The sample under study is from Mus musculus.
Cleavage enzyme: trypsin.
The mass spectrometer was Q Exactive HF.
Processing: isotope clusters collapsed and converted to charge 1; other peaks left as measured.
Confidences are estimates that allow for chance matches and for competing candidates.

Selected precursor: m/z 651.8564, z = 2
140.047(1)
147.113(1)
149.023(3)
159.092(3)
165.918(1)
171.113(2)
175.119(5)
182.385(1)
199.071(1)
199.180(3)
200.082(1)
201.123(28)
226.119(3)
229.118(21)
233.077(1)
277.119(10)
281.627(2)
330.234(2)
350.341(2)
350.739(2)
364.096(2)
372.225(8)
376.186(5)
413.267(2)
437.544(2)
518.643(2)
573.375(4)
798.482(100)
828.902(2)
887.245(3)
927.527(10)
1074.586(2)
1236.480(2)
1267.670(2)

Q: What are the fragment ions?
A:
175.119,y1 +R
573.375,y5
798.482,y7 +PQ
927.527,y8 +E
1074.586,y9 +F
229.118,b2 +DL
376.186,b3 +F
201.123,a2
226.119,PQ internal
277.119,FE internal

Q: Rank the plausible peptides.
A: DLFEPQTALLR (0.99)

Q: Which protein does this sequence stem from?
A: Mediator of RNA polymerase II transcription subunit 23 (Med23, Q80YQ2), residues 261 to 271.

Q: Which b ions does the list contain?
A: b2 and b3.

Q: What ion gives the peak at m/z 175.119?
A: For m/z 175.119, the assignment is y1: the last residue (R), charge 1+.